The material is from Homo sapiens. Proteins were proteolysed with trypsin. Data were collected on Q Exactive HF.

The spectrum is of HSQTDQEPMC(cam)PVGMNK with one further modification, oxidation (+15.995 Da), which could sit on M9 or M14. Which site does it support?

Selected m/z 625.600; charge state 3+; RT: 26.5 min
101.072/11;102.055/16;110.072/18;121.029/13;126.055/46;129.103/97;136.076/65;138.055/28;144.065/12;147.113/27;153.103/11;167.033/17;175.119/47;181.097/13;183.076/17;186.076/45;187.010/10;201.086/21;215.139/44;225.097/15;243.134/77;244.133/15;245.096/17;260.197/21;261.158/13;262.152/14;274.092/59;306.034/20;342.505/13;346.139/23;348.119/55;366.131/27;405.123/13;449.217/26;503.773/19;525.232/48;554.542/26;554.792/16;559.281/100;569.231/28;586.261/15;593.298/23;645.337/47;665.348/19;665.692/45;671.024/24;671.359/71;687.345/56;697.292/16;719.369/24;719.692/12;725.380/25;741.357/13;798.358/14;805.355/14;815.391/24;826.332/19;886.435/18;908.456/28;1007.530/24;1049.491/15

Take y4 at 449.217 and y6 at 645.337: this evidence fits M9 and not M14. The modification is on M9: HSQTDQEPM(ox)C(cam)PVGMNK.

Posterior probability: 0.99
Peak labels: imm. Q (101.072), imm. E (102.055), imm. H (110.072), y1-H2O (129.103), y1 (147.113), b2 (225.097), y2-NH3 (244.133), y2 (261.158), y4 (449.217), y9^2 (525.232), b5 (569.231), y6 (645.337), b6 (697.292), b7 (826.332)